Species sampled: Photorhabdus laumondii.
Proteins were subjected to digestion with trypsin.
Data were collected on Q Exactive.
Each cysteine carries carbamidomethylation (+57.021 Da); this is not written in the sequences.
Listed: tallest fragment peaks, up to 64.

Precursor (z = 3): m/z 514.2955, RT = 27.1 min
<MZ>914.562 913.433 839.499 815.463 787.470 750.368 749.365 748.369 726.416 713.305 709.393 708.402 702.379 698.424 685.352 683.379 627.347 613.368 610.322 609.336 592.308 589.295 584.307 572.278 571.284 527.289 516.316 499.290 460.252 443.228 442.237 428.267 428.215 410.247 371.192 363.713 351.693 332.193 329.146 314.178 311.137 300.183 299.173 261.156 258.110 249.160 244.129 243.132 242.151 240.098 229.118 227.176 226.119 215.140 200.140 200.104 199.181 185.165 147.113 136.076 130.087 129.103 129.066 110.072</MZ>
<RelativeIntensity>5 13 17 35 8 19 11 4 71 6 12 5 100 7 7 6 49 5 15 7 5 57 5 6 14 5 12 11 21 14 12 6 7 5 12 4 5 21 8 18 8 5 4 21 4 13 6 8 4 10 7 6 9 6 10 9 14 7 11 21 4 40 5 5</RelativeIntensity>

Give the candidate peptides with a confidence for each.
AKVEAQVIIEQANK (confident)

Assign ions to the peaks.
129.103: y1-H2O; 130.087: y1-NH3; 147.113: y1; 199.181: internal II-CO; 200.104: internal AQ; 200.140: b2; 215.140: internal IE-CO; 227.176: internal II; 229.118: internal VE; 240.098: internal EQ-H2O; 243.132: internal IE; 244.129: y2-NH3; 258.110: internal EQ; 261.156: y2; 299.173: internal AQV; 311.137: internal EAQ-H2O; 314.178: b6++; 329.146: internal EAQ; 332.193: y3; 351.693: y6++; 363.713: b7++; 371.192: internal IEQ; 428.215: internal VEAQ; 442.237: y4-H2O; 443.228: y4-NH3; 460.252: y4; 499.290: b5; 571.284: y5-H2O; 572.278: y5-H2O M+1; 589.295: y5; 609.336: b6-H2O; 610.322: b6-NH3; 627.347: b6; 685.352: y6-NH3; 698.424: a7; 702.379: y6; 708.402: b7-H2O; 709.393: b7-NH3; 726.416: b7; 815.463: y7; 839.499: b8

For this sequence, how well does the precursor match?
Calc. m/z 514.2946, error +1.7 ppm.